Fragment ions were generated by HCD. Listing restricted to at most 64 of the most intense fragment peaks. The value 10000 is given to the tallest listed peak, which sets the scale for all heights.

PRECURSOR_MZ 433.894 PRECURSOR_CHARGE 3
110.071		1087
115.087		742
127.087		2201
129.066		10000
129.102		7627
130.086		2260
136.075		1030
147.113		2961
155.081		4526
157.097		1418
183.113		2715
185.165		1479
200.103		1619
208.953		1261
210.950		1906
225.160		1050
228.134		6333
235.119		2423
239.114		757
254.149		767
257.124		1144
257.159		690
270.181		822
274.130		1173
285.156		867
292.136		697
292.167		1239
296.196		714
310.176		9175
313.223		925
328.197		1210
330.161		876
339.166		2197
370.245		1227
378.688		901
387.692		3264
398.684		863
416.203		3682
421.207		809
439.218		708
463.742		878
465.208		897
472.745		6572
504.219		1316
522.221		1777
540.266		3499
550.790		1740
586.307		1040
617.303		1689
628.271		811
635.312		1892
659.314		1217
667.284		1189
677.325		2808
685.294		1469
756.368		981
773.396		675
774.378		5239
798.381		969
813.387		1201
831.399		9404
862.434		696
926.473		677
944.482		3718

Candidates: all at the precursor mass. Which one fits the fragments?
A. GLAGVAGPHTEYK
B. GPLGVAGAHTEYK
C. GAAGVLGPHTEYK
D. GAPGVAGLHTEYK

It is C, GAAGVLGPHTEYK. Matched b and y fragment ions: 10 for A, 7 for B, 17 for C and 8 for D.

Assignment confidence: 99%
Matched peaks:
m/z 147.113: y1 +K
m/z 310.176: y2 +Y
m/z 439.218: y3 +E
m/z 540.266: y4 +T
m/z 677.325: y5 +H
m/z 339.166: y5++
m/z 774.378: y6 +P
m/z 387.692: y6++
m/z 831.399: y7 +G
m/z 416.203: y7++
m/z 944.482: y8 +L
m/z 472.745: y8++
m/z 550.790: y10++ +GV
m/z 586.307: y11++ +A
m/z 129.066: b2 +GA
m/z 200.103: b3 +A
m/z 257.124: b4 +G
m/z 129.102: y1-H2O
m/z 130.086: y1-NH3
m/z 292.167: y2-H2O
m/z 421.207: y3-H2O
m/z 659.314: y5-H2O
m/z 330.161: y5-H2O++
m/z 756.368: y6-H2O
m/z 378.688: y6-H2O++
m/z 813.387: y7-H2O
m/z 926.473: y8-H2O
m/z 463.742: y8-H2O++
m/z 239.114: b4-H2O
m/z 127.087: GP-CO internal
m/z 155.081: GP internal
m/z 157.097: GV internal
m/z 228.134: AGV internal
m/z 235.119: PH internal
m/z 270.181: GVL internal
m/z 465.208: PHTE internal
m/z 628.271: PHTEY internal
m/z 110.071: imm H
m/z 136.075: imm Y